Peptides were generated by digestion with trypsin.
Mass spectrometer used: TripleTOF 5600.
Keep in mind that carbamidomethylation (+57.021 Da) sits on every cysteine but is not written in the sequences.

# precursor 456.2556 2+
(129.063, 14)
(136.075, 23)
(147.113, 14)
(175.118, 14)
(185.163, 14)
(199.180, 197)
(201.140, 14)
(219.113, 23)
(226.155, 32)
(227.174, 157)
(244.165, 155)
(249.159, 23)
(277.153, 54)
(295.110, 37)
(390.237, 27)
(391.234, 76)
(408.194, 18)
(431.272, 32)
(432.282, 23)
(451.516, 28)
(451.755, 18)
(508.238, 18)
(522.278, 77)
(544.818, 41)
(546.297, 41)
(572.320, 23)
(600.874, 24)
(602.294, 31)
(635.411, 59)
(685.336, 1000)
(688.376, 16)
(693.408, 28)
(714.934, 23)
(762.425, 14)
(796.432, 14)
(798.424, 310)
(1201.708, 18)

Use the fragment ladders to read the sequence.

A neutral mass of 910.497 Da follows from the precursor at m/z 456.2556 with charge 2+.

Beginning at water plus a proton (19.018), read the y ions from the C-terminus:
y1 147.113: +128.095 = K
y2 244.165: +97.052 = P
y3 391.234: +147.069 = F
y4 522.278: +131.044 = M
y5 685.336: +163.058 = Y
y6 798.424: +113.088 = L/I
Interval from the last y ion to the full peptide (MH+): 113.08 = L/I

Reading from the N-terminal end, the b series starts at a proton (1.007):
b2 227.174: +226.167 = maybe L/I + L/I
b3 390.237: +163.063 = Y

The matching peptide is LLYMFPK; 910.499 Da is its calculated mass. The masses do not tell L from I, so that choice is not read from the ladders.

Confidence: 99%
Interpreted peaks:
685.34: y5+
798.42: y6+
199.18: a2+
227.17: b2+
244.17: y2+
522.28: y4+
391.23: y3+
277.15: int. LY
295.11: int. YM
226.16: y2-H2O+
390.24: b3+
136.08: Y immonium
249.16: int. LY-CO
408.19: int. LYM
147.11: y1+